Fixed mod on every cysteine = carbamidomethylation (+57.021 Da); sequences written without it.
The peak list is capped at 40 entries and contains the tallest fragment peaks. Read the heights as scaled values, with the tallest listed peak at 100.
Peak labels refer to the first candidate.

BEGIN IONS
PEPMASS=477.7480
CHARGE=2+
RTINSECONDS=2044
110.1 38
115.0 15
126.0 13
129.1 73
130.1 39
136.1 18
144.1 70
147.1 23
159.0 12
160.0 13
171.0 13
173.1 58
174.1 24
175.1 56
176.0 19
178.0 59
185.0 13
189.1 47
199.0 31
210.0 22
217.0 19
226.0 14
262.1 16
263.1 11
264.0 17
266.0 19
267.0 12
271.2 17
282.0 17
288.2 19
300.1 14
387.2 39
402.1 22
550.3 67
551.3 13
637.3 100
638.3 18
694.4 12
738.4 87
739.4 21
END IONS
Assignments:
175.1: y1
288.2: y2
387.2: y3
550.3: y4
637.3: y5
738.4: y6
217.0: b2
271.2: y2-NH3
199.0: b2-H2O
300.1: b3-H2O
189.1: a2
136.1: Imm-Y
551.3: y4 13C
638.3: y5 13C
739.4: y6 13C
Assignment: DTTSYVLR (confidence 99%)
Chemical formula: C41H67N11O15
Monoisotopic mass: 953.4818 Da
Explained intensity: 47%
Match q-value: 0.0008
Neutral mass: 953.481 Da
Stretches of unproven order: D1-T2

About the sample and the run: The proteins had been digested by trypsin. Fragmentation was carried out by HCD. Fragment m/z values are accurate only to about 0.5.